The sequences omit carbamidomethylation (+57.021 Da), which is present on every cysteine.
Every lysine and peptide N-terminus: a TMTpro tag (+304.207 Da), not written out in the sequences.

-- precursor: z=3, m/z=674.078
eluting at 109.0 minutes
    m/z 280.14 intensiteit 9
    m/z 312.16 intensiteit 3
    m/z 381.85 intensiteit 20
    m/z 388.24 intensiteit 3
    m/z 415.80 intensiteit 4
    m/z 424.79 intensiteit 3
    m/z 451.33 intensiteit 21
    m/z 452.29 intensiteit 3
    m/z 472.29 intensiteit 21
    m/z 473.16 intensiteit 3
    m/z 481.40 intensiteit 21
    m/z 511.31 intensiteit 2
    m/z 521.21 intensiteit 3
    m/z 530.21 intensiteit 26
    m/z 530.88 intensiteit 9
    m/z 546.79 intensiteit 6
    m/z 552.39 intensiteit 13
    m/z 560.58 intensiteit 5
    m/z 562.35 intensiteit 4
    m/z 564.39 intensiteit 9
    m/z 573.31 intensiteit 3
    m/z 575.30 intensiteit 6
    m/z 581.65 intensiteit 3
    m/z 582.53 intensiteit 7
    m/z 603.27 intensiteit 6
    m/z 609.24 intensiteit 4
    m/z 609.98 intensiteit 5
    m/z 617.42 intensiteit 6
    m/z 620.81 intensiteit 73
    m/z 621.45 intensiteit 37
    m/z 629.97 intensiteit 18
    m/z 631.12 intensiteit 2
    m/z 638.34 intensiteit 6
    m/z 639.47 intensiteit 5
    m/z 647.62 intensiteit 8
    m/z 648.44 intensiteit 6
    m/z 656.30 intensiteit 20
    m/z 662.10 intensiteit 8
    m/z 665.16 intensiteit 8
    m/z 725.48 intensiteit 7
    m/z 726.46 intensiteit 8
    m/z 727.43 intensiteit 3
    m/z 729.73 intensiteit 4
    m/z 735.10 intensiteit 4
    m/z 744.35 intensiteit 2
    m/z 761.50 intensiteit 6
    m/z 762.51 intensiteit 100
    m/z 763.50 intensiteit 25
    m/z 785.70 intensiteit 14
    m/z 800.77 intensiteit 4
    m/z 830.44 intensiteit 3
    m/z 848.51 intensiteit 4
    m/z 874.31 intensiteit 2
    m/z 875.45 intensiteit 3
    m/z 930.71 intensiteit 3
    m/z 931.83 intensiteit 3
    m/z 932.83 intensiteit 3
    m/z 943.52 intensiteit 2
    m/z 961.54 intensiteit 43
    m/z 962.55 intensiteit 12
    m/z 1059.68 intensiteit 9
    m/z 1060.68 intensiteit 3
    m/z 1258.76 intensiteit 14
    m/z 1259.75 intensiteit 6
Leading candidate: AELETLPSLPITK (0.99)
Calculated mass: 2019.2113 Da
Bonds covered: 6 of 12
Taxon: Rattus norvegicus
Measured neutral mass: 2019.212 Da
Fragment annotation: 451.33 y1; 552.39 y2; 762.51 y4; 381.85 y4++; 1059.68 y7; 848.51 b5; 961.54 b6; 481.40 b6++; 573.31 b8++; 1258.76 b9; 629.97 b9++; 735.10 b11++; 785.70 b12++; 830.44 b5-H2O; 943.52 b6-H2O; 472.29 b6-H2O++; 564.39 b8-H2O++; 620.81 b9-H2O++; 530.21 y7++ or b7++; 452.29 y1 M+1; 763.50 y4 M+1; 1060.68 y7 M+1; 1259.75 b9 M+1

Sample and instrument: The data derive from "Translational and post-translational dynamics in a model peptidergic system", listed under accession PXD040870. The sample was prepared from Rattus norvegicus. Experimental condition: strain: Sprague Dawley; material: supraoptic nucleus (neuronal cell bodies); group: treatments mixed within TMT plex: control and 48 h water deprivation; fraction: 13. Digestion protease: trypsin. Acquired on Orbitrap Fusion Lumos with CID. Fragments were measured at unit resolution, so match them within 0.5 m/z.